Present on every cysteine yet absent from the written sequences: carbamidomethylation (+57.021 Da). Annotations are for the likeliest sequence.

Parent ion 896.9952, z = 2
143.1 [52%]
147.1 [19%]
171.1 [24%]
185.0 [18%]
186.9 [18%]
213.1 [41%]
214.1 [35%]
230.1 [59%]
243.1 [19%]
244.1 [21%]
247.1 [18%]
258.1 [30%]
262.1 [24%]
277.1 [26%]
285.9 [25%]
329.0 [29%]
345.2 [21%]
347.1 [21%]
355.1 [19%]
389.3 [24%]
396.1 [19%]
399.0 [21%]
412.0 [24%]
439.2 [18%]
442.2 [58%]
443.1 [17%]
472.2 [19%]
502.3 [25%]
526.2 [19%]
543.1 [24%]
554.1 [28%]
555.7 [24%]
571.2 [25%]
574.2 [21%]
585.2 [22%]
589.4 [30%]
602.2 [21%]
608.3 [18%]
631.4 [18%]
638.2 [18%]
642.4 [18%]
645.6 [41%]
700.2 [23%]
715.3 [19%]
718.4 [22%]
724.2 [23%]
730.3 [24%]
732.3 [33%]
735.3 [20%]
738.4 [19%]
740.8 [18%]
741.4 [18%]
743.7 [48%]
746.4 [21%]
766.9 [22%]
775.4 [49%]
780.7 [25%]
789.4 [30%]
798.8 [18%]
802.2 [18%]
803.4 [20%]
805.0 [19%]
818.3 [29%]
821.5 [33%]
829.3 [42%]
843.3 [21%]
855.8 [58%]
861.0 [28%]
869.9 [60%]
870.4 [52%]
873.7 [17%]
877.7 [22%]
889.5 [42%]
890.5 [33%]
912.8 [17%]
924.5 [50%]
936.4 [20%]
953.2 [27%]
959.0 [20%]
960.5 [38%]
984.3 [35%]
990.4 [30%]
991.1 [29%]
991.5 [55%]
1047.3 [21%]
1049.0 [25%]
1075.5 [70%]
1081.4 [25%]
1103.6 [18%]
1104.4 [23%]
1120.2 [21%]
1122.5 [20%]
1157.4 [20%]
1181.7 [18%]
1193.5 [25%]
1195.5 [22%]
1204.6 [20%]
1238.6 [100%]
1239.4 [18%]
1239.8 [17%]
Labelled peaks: 347.1: y3 +TAR, 889.5: y8, 960.5: y9 +A, 1075.5: y10 +D, 1238.6: y11 +Y, 213.1: b2 +IV, 442.2: b4 +TQ, 718.4: b6 +IY, 185.0: a2, 443.1: b4 iso1, 1239.4: y11 iso1
Top hit: IVTQIYDATTVQLTAR (almost certain, 99%)
Precursor mass error: +1.6 ppm
Share of listed intensity explained: 16%
Bond coverage: 7 of 15
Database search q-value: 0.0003
Precursor neutral mass: 1791.976 Da

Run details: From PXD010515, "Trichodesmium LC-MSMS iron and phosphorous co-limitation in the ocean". Sample: Trichodesmium erythraeum IMS101. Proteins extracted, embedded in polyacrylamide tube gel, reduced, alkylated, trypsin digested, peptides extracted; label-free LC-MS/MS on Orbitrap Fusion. Conditions of this sample: strain: IMS101. The peptides come from proteins digested with trypsin. Mass spectrometer: Orbitrap Fusion. Fragment masses are of low resolution, good to about 0.5 m/z.